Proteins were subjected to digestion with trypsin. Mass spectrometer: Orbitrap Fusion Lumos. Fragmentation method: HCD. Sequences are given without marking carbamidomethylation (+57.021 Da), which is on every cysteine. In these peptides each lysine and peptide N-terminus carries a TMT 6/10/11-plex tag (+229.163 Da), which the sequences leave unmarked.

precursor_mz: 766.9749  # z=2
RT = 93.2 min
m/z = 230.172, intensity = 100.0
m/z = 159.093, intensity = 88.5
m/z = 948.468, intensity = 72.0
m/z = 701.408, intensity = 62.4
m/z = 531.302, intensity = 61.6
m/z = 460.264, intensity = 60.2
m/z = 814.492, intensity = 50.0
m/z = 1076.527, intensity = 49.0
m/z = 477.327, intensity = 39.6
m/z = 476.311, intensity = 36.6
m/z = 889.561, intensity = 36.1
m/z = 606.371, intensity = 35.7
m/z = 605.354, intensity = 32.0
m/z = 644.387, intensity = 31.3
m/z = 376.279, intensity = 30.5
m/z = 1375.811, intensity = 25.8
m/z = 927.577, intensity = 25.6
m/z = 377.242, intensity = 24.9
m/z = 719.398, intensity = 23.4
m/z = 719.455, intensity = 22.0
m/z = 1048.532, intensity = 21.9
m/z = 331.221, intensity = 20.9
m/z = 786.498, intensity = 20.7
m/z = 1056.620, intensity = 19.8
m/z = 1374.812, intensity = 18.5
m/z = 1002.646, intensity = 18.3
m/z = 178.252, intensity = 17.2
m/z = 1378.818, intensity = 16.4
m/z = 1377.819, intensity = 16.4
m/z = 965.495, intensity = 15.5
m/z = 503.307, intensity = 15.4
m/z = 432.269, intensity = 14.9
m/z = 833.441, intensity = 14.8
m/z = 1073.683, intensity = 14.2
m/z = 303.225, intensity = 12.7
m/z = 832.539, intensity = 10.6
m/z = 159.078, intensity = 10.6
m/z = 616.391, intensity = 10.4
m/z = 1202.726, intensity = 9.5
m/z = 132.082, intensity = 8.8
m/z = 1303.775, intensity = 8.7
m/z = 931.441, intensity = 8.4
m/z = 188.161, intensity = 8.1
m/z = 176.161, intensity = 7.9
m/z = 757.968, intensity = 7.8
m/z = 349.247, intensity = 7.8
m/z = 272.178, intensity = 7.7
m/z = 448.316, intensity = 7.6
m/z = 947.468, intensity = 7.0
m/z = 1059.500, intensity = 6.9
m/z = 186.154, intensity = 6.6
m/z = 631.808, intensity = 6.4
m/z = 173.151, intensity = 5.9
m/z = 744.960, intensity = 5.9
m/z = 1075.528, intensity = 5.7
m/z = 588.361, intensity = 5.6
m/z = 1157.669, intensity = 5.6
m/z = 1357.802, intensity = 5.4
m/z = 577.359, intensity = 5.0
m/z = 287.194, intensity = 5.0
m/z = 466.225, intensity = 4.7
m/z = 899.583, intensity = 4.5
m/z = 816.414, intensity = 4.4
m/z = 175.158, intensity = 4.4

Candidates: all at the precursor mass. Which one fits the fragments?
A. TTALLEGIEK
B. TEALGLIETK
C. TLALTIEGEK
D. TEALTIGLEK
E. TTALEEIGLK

Best fit: B

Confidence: 99%
Assignments: tag ion 230.17, a1 303.23, b1 331.22, y1 376.28, a2 432.27, b2 460.26, y2 477.33, a3 503.31, b3 531.30, y3-H2O 588.36, y3 606.37, a4 616.39, b4 644.39, b5 701.41, y4 719.46, parent-H2O++ 757.97, a6 786.50, b6 814.49, y5 832.54, y6 889.56, a7 899.58, b7 927.58, y7 1002.65, b8 1056.62, y8 1073.68, b9 1157.67, y9 1202.73